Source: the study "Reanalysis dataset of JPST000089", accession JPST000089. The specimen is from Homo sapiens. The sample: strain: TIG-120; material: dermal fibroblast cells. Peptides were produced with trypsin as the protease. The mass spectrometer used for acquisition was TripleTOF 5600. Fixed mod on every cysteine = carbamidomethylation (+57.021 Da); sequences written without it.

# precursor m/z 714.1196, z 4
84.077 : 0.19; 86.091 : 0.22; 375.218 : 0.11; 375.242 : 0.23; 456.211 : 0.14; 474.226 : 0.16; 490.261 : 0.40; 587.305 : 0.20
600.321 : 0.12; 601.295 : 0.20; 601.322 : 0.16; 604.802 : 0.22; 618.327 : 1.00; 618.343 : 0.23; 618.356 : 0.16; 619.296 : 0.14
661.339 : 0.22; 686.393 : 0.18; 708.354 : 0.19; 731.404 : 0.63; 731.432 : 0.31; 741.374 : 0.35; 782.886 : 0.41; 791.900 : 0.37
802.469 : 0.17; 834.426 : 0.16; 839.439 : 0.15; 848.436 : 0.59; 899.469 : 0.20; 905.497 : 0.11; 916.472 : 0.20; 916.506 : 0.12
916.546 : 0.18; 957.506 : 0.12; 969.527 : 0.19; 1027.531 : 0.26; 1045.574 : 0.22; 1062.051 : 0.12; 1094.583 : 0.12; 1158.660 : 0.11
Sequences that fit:
- KSEELVAEAHNLCTLLENAIQDTVR	probable
Mods: only the fixed ones
Chemical formula: C120H201N35O43S
Calculated mass: 2852.4338 Da
Matched intensity: 58%
From protein: Inhibitor of nuclear factor kappa-B kinase subunit beta (IKBKB, O14920)
Taxon: Homo sapiens
Order not shown by the fragments: K1-E4, V6-A9, H10-N11, C13-L15, L16-E17, N18-A19, T23-R25
Annotated peaks: {"y3": 375.242, "b4-H2O": 456.211, "b4": 474.226, "y4": 490.261, "b5": 587.305, "y5-H2O": 600.321, "y5-NH3": 601.295, "b11²⁺": 604.802, "y5": 618.327, "b12²⁺": 661.339, "b19³⁺": 708.354, "y6": 731.404, "b14-H2O²⁺": 782.886, "b15²⁺": 848.436, "y8-NH3": 899.469, "y8": 916.472, "b9": 957.506, "y9-H2O": 1027.531}